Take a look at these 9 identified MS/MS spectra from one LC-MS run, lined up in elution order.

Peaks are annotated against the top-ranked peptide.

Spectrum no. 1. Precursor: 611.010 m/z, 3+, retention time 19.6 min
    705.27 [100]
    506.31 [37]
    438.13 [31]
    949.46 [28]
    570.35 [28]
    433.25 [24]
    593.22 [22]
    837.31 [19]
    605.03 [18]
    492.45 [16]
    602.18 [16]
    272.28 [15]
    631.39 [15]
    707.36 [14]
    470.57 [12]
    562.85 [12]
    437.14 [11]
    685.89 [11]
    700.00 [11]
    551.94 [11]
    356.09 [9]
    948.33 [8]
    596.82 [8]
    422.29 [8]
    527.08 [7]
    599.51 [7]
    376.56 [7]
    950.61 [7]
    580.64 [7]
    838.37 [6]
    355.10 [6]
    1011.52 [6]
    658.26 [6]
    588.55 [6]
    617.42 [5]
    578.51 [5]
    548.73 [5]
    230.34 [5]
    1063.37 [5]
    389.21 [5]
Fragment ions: y2 at 433.25, y3 at 570.35, y4 at 707.36, b6^2+ at 438.13, b7 at 1011.52, b7^2+ at 506.31, b8^2+ at 562.85, b9^2+ at 631.39, b10^2+ at 700.00, y10-18^2+ at 685.89, p-18^3+ at 605.03
Plausible peptides:
1. (+229.16)-NVTLC(+57.02)GHLHHGK(+229.16) | probable
Calculated mass: 1830.0089 Da; Source protein: 116 kDa U5 small nuclear ribonucleoprotein component (EFTUD2, Q15029); Order not fixed by the main ion series: N1-G6, G11-K12

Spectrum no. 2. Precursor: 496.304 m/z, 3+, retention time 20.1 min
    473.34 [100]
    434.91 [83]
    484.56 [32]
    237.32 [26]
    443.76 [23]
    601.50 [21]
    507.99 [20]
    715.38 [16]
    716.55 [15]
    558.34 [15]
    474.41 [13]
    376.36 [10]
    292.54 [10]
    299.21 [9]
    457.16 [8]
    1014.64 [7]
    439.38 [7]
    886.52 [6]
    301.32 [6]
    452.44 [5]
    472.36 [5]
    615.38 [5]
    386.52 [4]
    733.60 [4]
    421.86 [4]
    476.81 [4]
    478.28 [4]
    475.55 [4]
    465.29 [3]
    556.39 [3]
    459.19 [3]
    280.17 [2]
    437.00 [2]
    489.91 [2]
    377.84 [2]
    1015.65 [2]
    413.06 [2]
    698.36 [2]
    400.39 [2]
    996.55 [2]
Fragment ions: y1 at 376.36, y2 at 473.34, y2^2+ at 237.32, y3 at 601.50, y3^2+ at 301.32, y4^2+ at 386.52, y5^2+ at 437.00, y6^2+ at 465.29, b2 at 459.19, b3 at 558.34, b4 at 615.38, b6 at 886.52, b6^2+ at 443.76, b7 at 1014.64, b7^2+ at 507.99, b4-18^2+ at 299.21, b6-18^2+ at 434.91, b7-18 at 996.55, y2 isotope at 474.41, b7 isotope at 1015.65
Plausible peptides:
1. (+229.16)-QTVGTK(+42.01)QPK(+229.16) | secure
Calculated mass: 1485.8921 Da; Source protein: AF4/FMR2 family member 1 (AFF1, P51825); Order not fixed by the main ion series: Q1-T2

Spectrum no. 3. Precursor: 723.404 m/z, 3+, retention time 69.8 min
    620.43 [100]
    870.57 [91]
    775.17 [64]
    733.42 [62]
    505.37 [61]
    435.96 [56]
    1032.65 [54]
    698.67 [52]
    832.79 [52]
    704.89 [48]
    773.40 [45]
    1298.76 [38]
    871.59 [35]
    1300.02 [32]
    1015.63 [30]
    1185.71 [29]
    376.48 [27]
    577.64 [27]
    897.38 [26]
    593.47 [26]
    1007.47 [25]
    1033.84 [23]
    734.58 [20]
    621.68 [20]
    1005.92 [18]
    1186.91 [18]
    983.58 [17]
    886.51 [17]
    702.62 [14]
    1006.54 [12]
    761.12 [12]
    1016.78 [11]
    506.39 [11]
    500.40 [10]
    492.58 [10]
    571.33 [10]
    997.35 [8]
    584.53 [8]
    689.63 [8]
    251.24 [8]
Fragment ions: y1 at 376.48, y2 at 505.37, y3 at 620.43, y4 at 733.42, y5 at 870.57, y5^2+ at 435.96, y6 at 983.58, y6^2+ at 492.58, y7^2+ at 577.64, y9^2+ at 698.67, b3 at 500.40, b4 at 571.33, b6 at 773.40, b7 at 886.51, b8 at 1015.63, b9 at 1185.71, b9^2+ at 593.47, b10 at 1298.76, b12^2+ at 775.17, b13^2+ at 832.79, b14^2+ at 897.38, y9-18^2+ at 689.63, b9-18^2+ at 584.53, y2 isotope at 506.39, y4 isotope at 734.58, y5 isotope at 871.59, b8 isotope at 1016.78, b9 isotope at 1186.91
Plausible peptides:
1. (+229.16)-AAQASDLEK(+42.01)IHLDEK(+229.16) | secure
Calculated mass: 2167.1890 Da; Source protein: Transaldolase (TALDO1, P37837); Order not fixed by the main ion series: A1-Q3, S5-D6

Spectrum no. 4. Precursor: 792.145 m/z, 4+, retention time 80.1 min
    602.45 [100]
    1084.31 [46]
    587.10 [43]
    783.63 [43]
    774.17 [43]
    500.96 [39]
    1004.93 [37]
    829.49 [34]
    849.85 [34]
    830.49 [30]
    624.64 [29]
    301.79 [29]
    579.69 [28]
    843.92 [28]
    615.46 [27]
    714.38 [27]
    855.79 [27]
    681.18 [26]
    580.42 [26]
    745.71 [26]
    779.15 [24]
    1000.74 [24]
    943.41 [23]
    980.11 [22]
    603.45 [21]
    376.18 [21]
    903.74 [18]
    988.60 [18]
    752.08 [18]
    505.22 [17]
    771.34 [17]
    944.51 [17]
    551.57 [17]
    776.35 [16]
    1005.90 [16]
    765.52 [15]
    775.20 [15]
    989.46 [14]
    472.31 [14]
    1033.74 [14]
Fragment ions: y1 at 376.18, y2 at 505.22, y3 at 602.45, y3^2+ at 301.79, y6 at 943.41, y6^2+ at 472.31, y7 at 1000.74, y7^2+ at 500.96, y8^2+ at 551.57, y12^2+ at 752.08, y17^2+ at 988.60, b4 at 615.46, b6 at 829.49, b10^2+ at 624.64, b11^2+ at 681.18, b12^2+ at 745.71, b17^2+ at 1004.93, b5 or y4-17 at 714.38, y15^2+ or b15-18^2+ at 903.74, y3 isotope at 603.45, y6 isotope at 944.51
Plausible peptides:
1. (+229.16)-ASGK(+42.01)VDPTYGLESSC(+57.02)IAGTGPDEPEK(+229.16) | secure
Calculated mass: 3164.5589 Da; Source protein: SWI/SNF complex subunit SMARCC1 (SMARCC1, Q92922); Order not fixed by the main ion series: A1-K4, V5-D6, P7-Y9, C15-A17, P21-E23

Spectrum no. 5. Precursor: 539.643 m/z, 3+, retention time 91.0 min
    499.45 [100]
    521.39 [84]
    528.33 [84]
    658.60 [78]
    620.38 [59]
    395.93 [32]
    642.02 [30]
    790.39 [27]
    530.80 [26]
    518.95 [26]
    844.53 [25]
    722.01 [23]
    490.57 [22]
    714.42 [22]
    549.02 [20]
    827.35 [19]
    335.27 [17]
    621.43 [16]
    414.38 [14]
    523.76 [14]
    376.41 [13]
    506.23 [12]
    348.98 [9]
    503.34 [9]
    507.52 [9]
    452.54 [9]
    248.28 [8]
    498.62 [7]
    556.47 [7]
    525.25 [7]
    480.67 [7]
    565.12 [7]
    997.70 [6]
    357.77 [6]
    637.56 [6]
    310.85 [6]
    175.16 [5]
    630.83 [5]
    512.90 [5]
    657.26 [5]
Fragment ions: y1 at 175.16, y2 at 335.27, y3 at 521.39, y4 at 620.38, y4^2+ at 310.85, y5 at 790.39, y5^2+ at 395.93, y6^2+ at 452.54, y7^2+ at 480.67, b3 at 556.47, b4 at 657.26, b5 at 714.42, b5^2+ at 357.77, b6 at 827.35, b7 at 997.70, b7^2+ at 499.45, b8^2+ at 549.02, b9^2+ at 642.02, b10^2+ at 722.01, y3-18 at 503.34, b7-18^2+ at 490.57, a3 at 528.33, a2 or b6^2+ at 414.38, y4 isotope at 621.43
Plausible peptides:
1. (+229.16)-VINTGIK(+42.01)VWC(+57.02)R | secure
Calculated mass: 1615.9071 Da; Source protein: RNA cytosine C(5)-methyltransferase NSUN2 (NSUN2, Q08J23); Order not fixed by the main ion series: V1-N3

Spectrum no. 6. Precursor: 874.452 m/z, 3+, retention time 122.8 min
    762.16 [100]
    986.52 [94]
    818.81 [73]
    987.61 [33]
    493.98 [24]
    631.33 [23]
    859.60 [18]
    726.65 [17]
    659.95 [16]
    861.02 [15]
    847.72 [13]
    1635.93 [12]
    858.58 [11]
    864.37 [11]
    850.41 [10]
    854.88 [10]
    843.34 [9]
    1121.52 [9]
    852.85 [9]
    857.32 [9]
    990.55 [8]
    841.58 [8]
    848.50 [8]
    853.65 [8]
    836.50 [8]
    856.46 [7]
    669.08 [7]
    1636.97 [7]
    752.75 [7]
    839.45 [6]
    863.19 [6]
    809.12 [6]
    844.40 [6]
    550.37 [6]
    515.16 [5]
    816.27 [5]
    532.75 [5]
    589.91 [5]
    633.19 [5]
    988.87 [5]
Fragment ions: y4 at 631.33, y7 at 986.52, y7^2+ at 493.98, y8^2+ at 550.37, y14^2+ at 816.27, b6 at 859.60, b7 at 990.55, b8 at 1121.52, b9^2+ at 589.91, b11^2+ at 669.08, b12^2+ at 726.65, b13^2+ at 762.16, b14 at 1635.93, b14^2+ at 818.81, b3-17 at 515.16, b6-18 at 841.58, b11-18^2+ at 659.95, b13-18^2+ at 752.75, y7 isotope at 987.61, b14 isotope at 1636.97
Plausible peptides:
1. (+229.16)-NGMTLLMMGSADALPEEPSAK(+229.16) | probable
Calculated mass: 2620.3316 Da; Source protein: Ubiquitin carboxyl-terminal hydrolase 14 (USP14, P54578); Order not fixed by the main ion series: N1-L6, S10-A11, P15-E17, P18-K21

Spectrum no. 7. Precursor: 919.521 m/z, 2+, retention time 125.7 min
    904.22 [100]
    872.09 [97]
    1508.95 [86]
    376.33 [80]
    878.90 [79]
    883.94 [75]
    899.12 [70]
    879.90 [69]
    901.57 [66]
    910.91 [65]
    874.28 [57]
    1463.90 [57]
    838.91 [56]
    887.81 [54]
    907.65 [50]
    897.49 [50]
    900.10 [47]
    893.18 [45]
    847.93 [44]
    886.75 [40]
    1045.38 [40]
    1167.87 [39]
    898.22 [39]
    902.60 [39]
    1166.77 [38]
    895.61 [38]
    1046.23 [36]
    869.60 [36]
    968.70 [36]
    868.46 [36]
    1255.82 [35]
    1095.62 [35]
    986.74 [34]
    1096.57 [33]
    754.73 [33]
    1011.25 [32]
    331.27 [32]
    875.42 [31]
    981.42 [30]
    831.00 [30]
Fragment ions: y1 at 376.33, y5 at 868.46, y6 at 981.42, y8 at 1095.62, y9 at 1166.77, y12^2+ at 754.73, b1 at 331.27, p-18^2+ at 910.91
Plausible peptides:
1. (+229.16)-TPMIAGGLFVMDK(+229.16) | probable
Calculated mass: 1837.0247 Da; Source protein: Polypeptide N-acetylgalactosaminyltransferase 2 (GALNT2, Q10471); Order not fixed by the main ion series: P2-I4, F9-D12

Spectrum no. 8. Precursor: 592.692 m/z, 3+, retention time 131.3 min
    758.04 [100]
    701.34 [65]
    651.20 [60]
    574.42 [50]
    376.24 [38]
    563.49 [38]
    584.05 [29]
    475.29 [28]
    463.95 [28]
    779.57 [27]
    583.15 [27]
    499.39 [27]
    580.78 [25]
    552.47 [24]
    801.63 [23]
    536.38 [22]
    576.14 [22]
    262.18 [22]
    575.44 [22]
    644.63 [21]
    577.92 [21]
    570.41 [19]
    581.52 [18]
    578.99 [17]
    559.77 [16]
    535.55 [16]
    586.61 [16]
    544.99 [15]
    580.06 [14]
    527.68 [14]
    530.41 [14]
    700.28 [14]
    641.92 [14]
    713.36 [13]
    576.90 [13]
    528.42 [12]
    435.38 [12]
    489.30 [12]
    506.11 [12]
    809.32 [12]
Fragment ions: y2 at 262.18, y5 at 651.20, y7 at 779.57, b5 at 713.36, b8^2+ at 463.95, b9^2+ at 499.39, b11^2+ at 563.49, b13^2+ at 701.34, b14^2+ at 758.04, b15^2+ at 801.63
Plausible peptides:
1. (+229.16)-SIIGIGVGAGAYILSR | probable
Calculated mass: 1775.0508 Da; Source protein: Protein NDRG3 (NDRG3, Q9UGV2); Order not fixed by the main ion series: S1-I5, G6-G8, G10-A11, Y12-I13

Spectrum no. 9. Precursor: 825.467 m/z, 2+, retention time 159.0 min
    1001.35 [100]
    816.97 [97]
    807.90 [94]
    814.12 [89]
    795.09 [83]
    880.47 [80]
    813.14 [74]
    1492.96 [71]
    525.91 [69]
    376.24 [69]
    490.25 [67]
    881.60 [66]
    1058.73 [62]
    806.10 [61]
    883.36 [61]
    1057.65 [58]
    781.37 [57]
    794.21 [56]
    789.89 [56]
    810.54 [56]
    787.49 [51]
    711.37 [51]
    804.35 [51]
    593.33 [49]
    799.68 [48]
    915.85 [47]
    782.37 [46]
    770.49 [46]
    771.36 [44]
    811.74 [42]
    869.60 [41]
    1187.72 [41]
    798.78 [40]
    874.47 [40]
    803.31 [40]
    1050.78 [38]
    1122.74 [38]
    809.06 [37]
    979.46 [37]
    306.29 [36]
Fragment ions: y8 at 770.49, y9 at 869.60, y11 at 1057.65, b3 at 593.33, b5 at 781.37, b6 at 880.47, b7 at 979.46
Plausible peptides:
1. (+229.16)-SFEGMVVAALLAGR | probable
Calculated mass: 1648.9174 Da; Source protein: Trophoblast glycoprotein (TPBG, Q13641); Order not fixed by the main ion series: S1-E3, G4-M5, A8-R14

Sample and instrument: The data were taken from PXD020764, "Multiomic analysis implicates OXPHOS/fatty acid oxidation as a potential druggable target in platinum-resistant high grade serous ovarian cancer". organism=Homo sapiens. The sample was digested using trypsin. Mass spectrometer: Orbitrap Fusion. Fragmentation method: CID. MS2 resolution: low (0.5 m/z tolerance).